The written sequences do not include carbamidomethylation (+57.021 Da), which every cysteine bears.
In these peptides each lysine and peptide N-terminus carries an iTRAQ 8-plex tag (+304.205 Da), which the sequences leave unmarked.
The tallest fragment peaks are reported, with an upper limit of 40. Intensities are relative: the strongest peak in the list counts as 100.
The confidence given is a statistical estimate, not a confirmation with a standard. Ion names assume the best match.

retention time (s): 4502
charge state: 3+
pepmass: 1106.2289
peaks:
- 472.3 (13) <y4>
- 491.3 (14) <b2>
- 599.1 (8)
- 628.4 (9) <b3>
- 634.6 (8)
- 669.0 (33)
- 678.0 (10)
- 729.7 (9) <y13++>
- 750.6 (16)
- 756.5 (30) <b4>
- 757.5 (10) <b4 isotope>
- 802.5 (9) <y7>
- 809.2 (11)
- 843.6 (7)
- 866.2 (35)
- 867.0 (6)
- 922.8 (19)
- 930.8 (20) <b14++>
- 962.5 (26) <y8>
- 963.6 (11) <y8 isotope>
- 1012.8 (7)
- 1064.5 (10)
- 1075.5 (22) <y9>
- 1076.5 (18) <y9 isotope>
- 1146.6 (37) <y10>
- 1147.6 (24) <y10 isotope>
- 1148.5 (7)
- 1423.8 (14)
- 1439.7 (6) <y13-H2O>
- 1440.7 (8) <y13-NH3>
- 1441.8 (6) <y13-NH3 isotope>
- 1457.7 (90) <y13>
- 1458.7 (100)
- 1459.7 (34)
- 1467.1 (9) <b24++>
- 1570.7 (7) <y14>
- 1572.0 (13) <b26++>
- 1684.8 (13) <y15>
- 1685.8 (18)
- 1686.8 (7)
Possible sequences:
  ADHQP[+15.9949]LTEASYVNLPTIALCNTDSPLR, 35%
  other, 65%

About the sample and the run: Organism of origin: Rattus rattus. Experimental condition: material: INS-1E insulinoma cells; strain: INS-1E. Cleavage enzyme: trypsin. Note that the data were acquired on LTQ Orbitrap Velos with CID fragmentation. Fragment tolerance: 0.5 m/z.